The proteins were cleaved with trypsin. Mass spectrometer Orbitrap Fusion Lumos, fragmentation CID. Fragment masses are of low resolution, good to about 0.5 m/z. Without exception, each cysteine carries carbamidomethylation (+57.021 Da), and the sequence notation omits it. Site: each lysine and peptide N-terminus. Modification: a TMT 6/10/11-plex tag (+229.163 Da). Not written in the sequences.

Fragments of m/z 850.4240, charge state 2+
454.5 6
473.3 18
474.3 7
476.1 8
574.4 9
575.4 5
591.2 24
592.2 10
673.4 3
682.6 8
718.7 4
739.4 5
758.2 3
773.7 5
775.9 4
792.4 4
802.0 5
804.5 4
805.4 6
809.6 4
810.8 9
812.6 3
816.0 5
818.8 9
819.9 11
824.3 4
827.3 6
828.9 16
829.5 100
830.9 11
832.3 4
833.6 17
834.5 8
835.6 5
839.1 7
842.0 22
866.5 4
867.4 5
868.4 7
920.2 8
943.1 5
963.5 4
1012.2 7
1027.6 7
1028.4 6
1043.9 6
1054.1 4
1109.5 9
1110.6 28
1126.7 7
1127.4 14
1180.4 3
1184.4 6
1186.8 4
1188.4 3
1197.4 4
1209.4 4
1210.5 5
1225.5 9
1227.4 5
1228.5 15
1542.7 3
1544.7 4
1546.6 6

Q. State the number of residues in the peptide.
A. 10 residues in total.

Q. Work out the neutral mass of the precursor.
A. Subtract 1.00728 from the m/z and multiply the result by 2: 1698.833 Da.

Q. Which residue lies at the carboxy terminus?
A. Lysine, K.

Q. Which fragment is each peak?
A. 473.3 [y2], 574.4 [y3], 673.4 [y4], 833.6 [y5], 1109.5 [y7], 476.1 [b2], 591.2 [b3], 867.4 [b5], 1227.4 [b8], 474.3 [y2 M+1], 592.2 [b3 M+1], 834.5 [y5 M+1]

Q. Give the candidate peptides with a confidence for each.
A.
1. MDDFECVTPK (0.99)

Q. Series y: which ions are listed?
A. y2, y3, y4, y5 and y7.

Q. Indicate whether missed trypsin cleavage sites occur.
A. No, none.